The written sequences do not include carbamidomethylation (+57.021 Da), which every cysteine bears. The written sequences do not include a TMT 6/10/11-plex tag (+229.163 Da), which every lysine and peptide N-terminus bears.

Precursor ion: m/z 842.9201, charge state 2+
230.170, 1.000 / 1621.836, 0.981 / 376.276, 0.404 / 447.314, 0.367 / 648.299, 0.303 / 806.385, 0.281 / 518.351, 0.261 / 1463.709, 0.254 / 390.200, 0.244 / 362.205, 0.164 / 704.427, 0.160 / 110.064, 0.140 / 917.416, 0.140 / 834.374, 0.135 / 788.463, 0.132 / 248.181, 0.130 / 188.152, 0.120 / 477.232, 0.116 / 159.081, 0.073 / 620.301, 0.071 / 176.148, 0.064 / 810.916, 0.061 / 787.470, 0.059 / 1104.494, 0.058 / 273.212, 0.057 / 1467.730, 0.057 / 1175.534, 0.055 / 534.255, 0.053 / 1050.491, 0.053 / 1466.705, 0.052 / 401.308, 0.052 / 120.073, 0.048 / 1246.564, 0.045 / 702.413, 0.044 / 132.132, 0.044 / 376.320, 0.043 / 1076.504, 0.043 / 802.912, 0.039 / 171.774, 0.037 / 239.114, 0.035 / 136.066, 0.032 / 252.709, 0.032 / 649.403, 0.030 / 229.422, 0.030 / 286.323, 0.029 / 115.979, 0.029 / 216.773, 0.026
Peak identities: y1 = 376.276, y2 = 447.314, y3 = 518.351, y4 = 704.427, b1 = 390.200, b2 = 477.232, b3 = 534.255, b4 = 648.299, b5 = 834.374, y5-CH4SO = 787.470, b6-CH4SO = 917.416, a1 = 362.205, a4 = 620.301, a5 = 806.385, cleaved tag = 230.170
Candidate peptides:
  CSGNWM[Oxidation]WAAK | 0.99
Mods: oxidation on M6 | Calculated mass: 1683.8267 Da | Explained intensity: 56% | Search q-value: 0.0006 | From protein: Phosphoribosylformylglycinamidine synthase (PFAS, O15067) | Protein positions: 764-773 | Neutral mass: 1683.826 Da

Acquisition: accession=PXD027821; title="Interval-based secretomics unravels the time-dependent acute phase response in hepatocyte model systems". The sample originates from Homo sapiens. Experimental condition: material: secretome (cell culture supernatant). The proteins underwent trypsin digestion. Data acquired on Q Exactive.